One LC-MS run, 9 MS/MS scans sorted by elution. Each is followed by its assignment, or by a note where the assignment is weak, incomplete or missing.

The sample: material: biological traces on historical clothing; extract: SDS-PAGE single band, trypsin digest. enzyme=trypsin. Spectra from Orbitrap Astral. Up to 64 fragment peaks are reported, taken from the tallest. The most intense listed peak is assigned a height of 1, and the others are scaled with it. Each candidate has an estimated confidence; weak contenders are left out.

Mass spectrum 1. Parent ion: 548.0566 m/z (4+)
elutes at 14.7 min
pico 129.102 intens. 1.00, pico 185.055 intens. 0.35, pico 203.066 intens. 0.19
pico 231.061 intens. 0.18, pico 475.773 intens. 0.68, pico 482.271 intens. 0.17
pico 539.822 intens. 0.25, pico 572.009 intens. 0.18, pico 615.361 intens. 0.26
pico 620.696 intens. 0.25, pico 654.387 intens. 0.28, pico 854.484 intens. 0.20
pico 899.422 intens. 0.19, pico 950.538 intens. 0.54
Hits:
* DDVERGQVLVKPGSVKPHTK 90%
Molecular formula: C95H161N29O30
Explained intensity: 73%
Observed mass: 2188.197 Da
Assigned peaks:
  129.102 y1-H2O
  475.773 y9++
  950.538 y9
  539.822 y10++
  620.696 y17+++
  899.422 b8
  203.066 a2
  231.061 b2
  482.271 y4

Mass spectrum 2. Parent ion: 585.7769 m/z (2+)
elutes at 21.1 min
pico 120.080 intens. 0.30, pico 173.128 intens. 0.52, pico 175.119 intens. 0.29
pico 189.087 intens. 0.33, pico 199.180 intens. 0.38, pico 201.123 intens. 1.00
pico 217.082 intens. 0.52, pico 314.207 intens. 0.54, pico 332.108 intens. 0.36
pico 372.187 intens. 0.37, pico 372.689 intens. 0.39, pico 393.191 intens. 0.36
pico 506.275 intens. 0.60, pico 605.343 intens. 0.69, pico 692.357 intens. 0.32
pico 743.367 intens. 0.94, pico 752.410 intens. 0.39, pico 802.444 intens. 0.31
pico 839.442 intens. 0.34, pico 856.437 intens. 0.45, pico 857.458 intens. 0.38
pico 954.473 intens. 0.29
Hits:
* TDDSFVIM[Oxidation]AR 99%
Molecular formula: C49H79N13O18S
Explained intensity: 44%
Observed mass: 1169.539 Da
Assigned peaks:
  605.343 y5
  506.275 y4
  217.082 b2
  752.410 y6
  393.191 y3
  332.108 b3
  839.442 y7
  189.087 a2
  120.080 immonium F
  954.473 y8
  175.119 y1

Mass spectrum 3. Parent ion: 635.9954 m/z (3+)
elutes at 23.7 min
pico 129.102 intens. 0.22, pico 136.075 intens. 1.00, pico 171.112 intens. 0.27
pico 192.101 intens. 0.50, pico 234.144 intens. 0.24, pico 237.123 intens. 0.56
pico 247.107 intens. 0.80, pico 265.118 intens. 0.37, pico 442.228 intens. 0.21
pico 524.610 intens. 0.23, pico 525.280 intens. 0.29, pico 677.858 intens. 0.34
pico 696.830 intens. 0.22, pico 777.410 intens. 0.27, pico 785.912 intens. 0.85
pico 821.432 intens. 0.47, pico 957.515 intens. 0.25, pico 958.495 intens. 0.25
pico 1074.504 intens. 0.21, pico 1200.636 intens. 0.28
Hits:
* YTAPTTAATAHLTWSVSK 90%
Molecular formula: C86H132N22O27
Explained intensity: 71%
Observed mass: 1904.964 Da
Assigned peaks:
  136.075 immonium Y
  785.912 y15++
  247.107 b2-H2O
  237.123 a2
  821.432 y16++
  265.118 b2
  677.858 y13-H2O++
  1200.636 y11
  957.515 y8
  234.144 y2
  129.102 y1-H2O
  442.228 internal PTTAA

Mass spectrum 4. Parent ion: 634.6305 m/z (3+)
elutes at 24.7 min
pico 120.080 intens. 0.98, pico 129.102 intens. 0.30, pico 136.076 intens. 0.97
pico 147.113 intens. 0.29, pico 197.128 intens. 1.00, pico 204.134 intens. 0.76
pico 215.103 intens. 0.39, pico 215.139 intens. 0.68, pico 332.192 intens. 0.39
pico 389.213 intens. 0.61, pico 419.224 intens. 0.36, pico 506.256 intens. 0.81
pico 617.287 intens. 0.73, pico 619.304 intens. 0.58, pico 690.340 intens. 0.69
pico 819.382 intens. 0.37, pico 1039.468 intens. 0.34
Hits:
* VDSATEFLGYEATEGQGK 99%
Molecular formula: C82H124N20O32
Explained intensity: 65%
Observed mass: 1900.870 Da
Assigned peaks:
  120.080 immonium F
  136.076 immonium Y
  204.134 y2
  690.340 y7
  389.213 y4
  619.304 y6
  332.192 y3
  215.103 b2
  819.382 y8
  1039.468 y10
  129.102 y1-H2O
  147.113 y1

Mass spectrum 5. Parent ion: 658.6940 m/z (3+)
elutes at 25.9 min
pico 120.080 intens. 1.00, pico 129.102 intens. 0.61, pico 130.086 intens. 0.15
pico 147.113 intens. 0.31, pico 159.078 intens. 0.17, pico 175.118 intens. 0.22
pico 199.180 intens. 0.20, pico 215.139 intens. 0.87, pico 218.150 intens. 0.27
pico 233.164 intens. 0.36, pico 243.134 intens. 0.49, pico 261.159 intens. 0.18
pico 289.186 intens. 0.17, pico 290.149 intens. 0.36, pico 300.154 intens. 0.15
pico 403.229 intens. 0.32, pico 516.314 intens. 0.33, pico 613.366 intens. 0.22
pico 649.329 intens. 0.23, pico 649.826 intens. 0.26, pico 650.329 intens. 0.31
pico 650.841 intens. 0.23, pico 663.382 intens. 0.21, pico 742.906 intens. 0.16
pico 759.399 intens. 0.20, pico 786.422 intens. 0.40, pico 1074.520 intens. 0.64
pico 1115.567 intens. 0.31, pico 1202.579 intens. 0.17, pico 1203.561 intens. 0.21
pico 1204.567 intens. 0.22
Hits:
* AAFLSAVAKGETQSPLIDR 90%
Molecular formula: C87H144N24O28
Explained intensity: 33%
Observed mass: 1973.060 Da
Assigned peaks:
  120.080 immonium F
  786.422 b16++
  290.149 b3
  516.314 y4
  403.229 b4
  1115.567 y10
  613.366 y5
  175.118 y1
  742.906 y14++

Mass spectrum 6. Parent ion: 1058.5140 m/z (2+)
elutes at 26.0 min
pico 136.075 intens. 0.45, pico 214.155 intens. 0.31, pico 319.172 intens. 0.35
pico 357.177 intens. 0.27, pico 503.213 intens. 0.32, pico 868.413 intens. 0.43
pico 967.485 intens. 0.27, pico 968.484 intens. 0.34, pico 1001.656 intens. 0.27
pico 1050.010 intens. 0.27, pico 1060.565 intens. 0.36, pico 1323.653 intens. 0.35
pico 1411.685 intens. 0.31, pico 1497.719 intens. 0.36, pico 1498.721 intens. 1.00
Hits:
* QIDYVSSQEVVSTDFVGSR 90%
Molecular formula: C91H142N24O34
Explained intensity: 55%
Observed mass: 2115.013 Da
Assigned peaks:
  136.075 immonium Y
  868.413 y8
  1497.719 y14
  319.172 y3
  1323.653 y12
  503.213 b4-NH3
  214.155 a2
  967.485 y9
  357.177 b3

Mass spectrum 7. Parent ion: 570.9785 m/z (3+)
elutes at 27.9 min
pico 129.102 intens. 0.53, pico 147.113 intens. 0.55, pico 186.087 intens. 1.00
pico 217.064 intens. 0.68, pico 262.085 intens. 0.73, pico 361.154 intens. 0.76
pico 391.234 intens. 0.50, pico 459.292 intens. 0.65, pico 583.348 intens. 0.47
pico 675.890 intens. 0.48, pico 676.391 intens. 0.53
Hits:
* M[Oxidation]NVGQILETHLGLAAK 90%
Molecular formula: C74H127N21O23S
Explained intensity: 83%
Observed mass: 1709.914 Da
Assigned peaks:
  186.087 internal GQ
  361.154 b3
  262.085 b2
  459.292 y5
  147.113 y1
  676.391 y13++ isotope
  129.102 y1-H2O
  675.890 y13++
  583.348 y11++

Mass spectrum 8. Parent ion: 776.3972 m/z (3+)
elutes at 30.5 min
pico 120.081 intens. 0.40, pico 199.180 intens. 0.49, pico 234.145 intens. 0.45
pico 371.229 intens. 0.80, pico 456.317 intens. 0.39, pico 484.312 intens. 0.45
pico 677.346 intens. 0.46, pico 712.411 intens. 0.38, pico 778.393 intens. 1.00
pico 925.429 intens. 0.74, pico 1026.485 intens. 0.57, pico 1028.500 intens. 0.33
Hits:
* LLSGLLAGQSFDVTM[Oxidation]TGDASLSK 90%
Molecular formula: C100H167N25O36S
Explained intensity: 89%
Observed mass: 2326.170 Da
Assigned peaks:
  778.393 y8
  371.229 b4
  925.429 y9
  1026.485 y10
  199.180 a2
  677.346 y7
  234.145 y2
  484.312 b5
  120.081 immonium F
  456.317 a5

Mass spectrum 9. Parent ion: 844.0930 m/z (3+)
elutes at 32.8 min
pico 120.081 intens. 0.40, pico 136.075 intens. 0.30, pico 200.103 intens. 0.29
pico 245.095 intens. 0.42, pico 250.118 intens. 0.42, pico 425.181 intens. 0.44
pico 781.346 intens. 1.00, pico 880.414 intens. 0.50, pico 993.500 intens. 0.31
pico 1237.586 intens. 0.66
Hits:
* NYFATLLLAQGTPM[Oxidation]IVAGDEFSR 55%
Observed mass: 2529.257 Da
Assigned peaks:
  781.346 y7
  1237.586 y11
  880.414 y8
  425.181 b3
  245.095 internal PM[Oxidation]
  250.118 a2
  120.081 immonium F
  993.500 y9
  136.075 immonium Y
  200.103 internal AQ